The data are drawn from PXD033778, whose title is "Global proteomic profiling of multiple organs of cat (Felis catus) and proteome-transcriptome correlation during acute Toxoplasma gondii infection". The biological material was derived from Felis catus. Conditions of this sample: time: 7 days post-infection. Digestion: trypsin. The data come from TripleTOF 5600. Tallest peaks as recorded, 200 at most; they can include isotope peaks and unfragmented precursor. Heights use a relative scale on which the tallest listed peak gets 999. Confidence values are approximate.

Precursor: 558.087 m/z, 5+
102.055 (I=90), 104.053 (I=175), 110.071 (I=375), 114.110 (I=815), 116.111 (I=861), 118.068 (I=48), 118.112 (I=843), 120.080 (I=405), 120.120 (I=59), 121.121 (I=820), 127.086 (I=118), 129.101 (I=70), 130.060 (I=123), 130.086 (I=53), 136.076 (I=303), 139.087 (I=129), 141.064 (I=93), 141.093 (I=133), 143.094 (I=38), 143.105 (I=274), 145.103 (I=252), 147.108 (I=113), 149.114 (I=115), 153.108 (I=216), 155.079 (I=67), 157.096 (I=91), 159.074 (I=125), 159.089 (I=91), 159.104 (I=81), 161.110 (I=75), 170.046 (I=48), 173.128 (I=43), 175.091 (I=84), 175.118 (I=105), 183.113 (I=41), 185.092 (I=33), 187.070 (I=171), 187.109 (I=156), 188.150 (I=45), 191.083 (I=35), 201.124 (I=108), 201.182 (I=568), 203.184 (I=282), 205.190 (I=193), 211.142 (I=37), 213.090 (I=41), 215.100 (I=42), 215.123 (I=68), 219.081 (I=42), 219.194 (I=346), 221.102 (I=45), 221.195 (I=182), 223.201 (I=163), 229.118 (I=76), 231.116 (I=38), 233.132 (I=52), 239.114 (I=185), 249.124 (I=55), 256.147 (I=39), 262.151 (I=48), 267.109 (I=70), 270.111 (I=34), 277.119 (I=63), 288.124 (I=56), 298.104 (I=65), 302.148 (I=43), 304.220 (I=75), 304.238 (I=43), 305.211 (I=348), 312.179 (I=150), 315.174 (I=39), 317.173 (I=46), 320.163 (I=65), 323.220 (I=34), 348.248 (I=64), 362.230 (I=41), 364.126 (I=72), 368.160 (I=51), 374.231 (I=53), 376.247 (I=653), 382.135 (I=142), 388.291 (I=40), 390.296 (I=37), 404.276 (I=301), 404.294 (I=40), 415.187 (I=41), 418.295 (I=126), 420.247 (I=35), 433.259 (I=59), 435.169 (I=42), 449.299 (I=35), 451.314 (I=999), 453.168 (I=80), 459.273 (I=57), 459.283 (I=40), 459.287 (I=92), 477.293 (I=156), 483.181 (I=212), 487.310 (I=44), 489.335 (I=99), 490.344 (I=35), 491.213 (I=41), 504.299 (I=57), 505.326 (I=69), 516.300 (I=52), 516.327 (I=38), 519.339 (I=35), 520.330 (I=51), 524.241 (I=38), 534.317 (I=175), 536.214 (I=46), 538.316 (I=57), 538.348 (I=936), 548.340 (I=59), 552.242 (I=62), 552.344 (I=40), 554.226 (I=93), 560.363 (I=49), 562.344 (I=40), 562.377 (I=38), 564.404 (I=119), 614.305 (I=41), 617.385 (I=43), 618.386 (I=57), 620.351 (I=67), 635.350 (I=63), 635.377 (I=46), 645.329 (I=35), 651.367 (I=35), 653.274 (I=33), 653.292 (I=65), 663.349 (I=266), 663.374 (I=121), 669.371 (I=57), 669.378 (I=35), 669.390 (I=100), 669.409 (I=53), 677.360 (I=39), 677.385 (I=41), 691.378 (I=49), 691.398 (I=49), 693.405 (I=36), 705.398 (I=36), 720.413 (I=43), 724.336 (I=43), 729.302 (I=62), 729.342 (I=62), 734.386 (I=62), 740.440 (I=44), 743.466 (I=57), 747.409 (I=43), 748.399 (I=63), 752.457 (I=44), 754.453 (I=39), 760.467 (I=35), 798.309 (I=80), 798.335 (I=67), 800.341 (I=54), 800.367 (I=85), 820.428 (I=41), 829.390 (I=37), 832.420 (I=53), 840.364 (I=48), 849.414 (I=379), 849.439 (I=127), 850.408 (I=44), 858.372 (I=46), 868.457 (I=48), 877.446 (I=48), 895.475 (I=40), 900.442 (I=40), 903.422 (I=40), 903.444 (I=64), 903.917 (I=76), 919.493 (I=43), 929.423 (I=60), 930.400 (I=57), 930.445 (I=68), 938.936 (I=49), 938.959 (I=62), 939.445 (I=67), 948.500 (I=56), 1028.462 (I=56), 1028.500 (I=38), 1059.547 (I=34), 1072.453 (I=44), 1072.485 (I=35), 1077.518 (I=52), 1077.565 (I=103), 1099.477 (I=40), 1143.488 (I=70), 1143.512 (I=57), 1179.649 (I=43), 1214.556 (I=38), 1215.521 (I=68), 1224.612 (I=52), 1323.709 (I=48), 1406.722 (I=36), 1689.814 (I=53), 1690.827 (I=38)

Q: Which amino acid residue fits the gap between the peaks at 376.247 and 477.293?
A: A gap of 101.046 fits threonine (T), residue mass 101.048.

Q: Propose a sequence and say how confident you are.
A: [+304.2054]-ATGEADVEFVTHEDAVAAMSK[+304.2054] (confident, 99%)

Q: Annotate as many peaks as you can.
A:
| m/z | ion |
|---|---|
| 102.055 | immonium E |
| 104.053 | immonium M |
| 110.071 | immonium H |
| 114.110 | reporter |
| 116.111 | reporter |
| 118.112 | reporter |
| 120.120 | reporter |
| 121.121 | reporter |
| 305.211 | intact tag |
| 348.248 | a1 |
| 364.126 | int HED-H2O |
| 376.247 | b1 |
| 382.135 | int HED |
| 449.299 | a2 |
| 451.314 | y1 |
| 453.168 | int HEDA |
| 459.287 | b2-H2O |
| 477.293 | b2 |
| 483.181 | int THED |
| 491.213 | int DVEF |
| 516.300 | b3-H2O |
| 520.330 | y2-H2O |
| 534.317 | b3 |
| 538.348 | y2 |
| 651.367 | y3-H2O |
| 663.349 | b4 |
| 669.390 | y3 |
| 734.386 | b5 |
| 849.414 | b6 |
| 903.444 | b14(2+) |
| 938.959 | b15(2+) |
| 948.500 | b7 |
| 1077.518 | b8 |
| 1224.612 | b9 |
| 1406.722 | b11-H2O |

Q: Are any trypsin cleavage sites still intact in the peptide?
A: Zero.